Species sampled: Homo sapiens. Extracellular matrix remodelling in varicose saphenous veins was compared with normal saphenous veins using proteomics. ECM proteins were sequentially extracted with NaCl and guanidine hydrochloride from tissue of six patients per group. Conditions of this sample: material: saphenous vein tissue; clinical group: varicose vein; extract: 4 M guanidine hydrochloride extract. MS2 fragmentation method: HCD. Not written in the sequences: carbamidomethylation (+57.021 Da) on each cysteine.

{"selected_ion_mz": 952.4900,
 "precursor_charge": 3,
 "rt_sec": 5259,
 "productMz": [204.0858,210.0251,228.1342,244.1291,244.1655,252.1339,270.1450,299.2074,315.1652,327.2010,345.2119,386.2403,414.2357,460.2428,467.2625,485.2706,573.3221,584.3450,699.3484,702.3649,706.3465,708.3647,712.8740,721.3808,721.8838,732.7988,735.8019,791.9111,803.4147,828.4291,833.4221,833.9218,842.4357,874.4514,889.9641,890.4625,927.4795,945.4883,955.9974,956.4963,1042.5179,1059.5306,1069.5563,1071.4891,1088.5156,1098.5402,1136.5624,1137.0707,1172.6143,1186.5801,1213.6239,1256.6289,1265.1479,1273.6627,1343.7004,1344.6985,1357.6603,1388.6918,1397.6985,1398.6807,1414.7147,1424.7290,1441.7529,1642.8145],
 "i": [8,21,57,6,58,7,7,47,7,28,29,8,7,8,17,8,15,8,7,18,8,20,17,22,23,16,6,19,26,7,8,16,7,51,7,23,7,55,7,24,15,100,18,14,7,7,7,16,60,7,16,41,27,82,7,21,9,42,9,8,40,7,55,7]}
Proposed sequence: GIGVSAVKEDKESNPATINAATELDTPK
Confidence in the match: 0.99
Monoisotopic mass: 2854.4560 Da; Precursor mass error: -2.7 ppm; Backbone bonds with an ion: 20 of 27; Protein: Tenascin (TNC, P24821); Protein positions: 962-989; Residues the ladder does not order: G1-G3, K8-D10, K11-E12, S13-N14, P27-K28
Fragment ions: b3 at 228.1342, internal-DK at 244.1291, y2 at 244.1655, internal-PAT-H2O at 252.1339, internal-PAT at 270.1450, a4 at 299.2074, internal-GVSA at 315.1652, b4 at 327.2010, y3 at 345.2119, a5 at 386.2403, b5 at 414.2357, y4 at 460.2428, b6-H2O at 467.2625, b6 at 485.2706, y5 at 573.3221, b7 at 584.3450, b14-NH3²⁺ at 699.3484, y6 at 702.3649, y14-NH3²⁺ at 712.8740, y14²⁺ at 721.3808, y14²⁺ 13C at 721.8838, b16²⁺ at 791.9111, y7 at 803.4147, b17-H2O²⁺ at 833.4221, b17-NH3²⁺ at 833.9218, b17²⁺ at 842.4357, y8 at 874.4514, b18-H2O²⁺ at 889.9641, b18-NH3²⁺ at 890.4625, y9-H2O at 927.4795, y9 at 945.4883, b19²⁺ at 955.9974, b10 at 956.4963, y10-NH3 at 1042.5179, y10 at 1059.5306, y21²⁺ at 1136.5624, y21²⁺ 13C at 1137.0707, y11 at 1172.6143, b12 at 1213.6239, y12-NH3 at 1256.6289, y24²⁺ at 1265.1479, y12 at 1273.6627, y13 at 1344.6985, b14-NH3 at 1397.6985, b14 at 1414.7147, y14-NH3 at 1424.7290, y14 at 1441.7529, y16 at 1642.8145